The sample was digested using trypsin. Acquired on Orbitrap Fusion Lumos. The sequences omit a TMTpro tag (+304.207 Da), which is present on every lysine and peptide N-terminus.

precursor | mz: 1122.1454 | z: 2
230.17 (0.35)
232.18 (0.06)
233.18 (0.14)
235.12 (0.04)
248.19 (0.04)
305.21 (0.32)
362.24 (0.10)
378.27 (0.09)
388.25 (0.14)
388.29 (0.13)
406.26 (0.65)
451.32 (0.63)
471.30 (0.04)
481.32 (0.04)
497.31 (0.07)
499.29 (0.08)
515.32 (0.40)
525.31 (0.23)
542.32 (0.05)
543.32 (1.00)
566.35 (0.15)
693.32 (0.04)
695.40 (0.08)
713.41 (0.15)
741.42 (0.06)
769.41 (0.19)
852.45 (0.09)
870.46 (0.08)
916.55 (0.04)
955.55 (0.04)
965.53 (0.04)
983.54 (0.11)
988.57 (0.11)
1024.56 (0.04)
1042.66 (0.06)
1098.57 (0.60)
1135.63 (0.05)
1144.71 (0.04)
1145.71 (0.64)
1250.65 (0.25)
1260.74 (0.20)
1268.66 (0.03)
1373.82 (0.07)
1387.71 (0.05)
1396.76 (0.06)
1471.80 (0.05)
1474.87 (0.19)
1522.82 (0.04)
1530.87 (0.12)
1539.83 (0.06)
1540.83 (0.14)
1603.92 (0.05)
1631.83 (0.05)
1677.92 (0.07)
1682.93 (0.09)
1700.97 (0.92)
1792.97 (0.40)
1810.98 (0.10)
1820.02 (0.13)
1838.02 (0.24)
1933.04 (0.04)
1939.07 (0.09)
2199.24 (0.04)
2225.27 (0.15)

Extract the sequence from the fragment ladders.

In neutral form, the 2+ precursor at m/z 1122.1454 has a mass of 2242.276 Da.

y series, C-terminal residue first, counted from water plus a proton (19.018):
y1 451.32: +432.30 = K(+304.21)
y2 566.35: +115.03 = D
y3 713.41: +147.06 = F
y4 1145.71: +432.30 = K(+304.21)
y5 1260.74: +115.03 = D
y6 1373.82: +113.08 = L/I
y7 1474.87: +101.05 = T
y8 1603.92: +129.05 = E
y9 1700.97: +97.05 = P
y10 1838.02: +137.05 = H
Interval from the last y ion to the full peptide (MH+): 405.26 = T with the terminal +304.21

From the N-terminus, the b series, with one proton (1.007) as its origin:
b1 406.26: +405.25 = T with the terminal +304.21
b2 543.32: +137.06 = H
b4 769.41: +226.09 = a gap that could be E + P
b5 870.46: +101.05 = T
b6 983.54: +113.08 = L/I
b7 1098.57: +115.03 = D
b8 1530.87: +432.30 = K(+304.21)
b10 1792.97: +262.10 = a gap that could be D + F, or M + M
Last b ion to MH+ minus water: 432.30 = K(+304.21)

THPETLDKFDK matches; calculated mass 2242.278 Da. Note that the steps do not separate L from I.

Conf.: 99%
Ions assigned:
543.32 → b2
1700.97 → y9
406.26 → b1
1145.71 → y4
451.32 → y1
1098.57 → b7
1792.97 → b10
515.32 → a2
305.21 → intact tag
1838.02 → y10
525.31 → b2-H2O
1260.74 → y5
1474.87 → y7
769.41 → b4
566.35 → y2
713.41 → y3
1820.02 → y10-H2O
1530.87 → b8
983.54 → b6
852.45 → b5-H2O
378.27 → a1
870.46 → b5
695.40 → y3-H2O
1373.82 → y6
741.42 → a4
1603.92 → y8
965.53 → b6-H2O
955.55 → a6
235.12 → int(HP)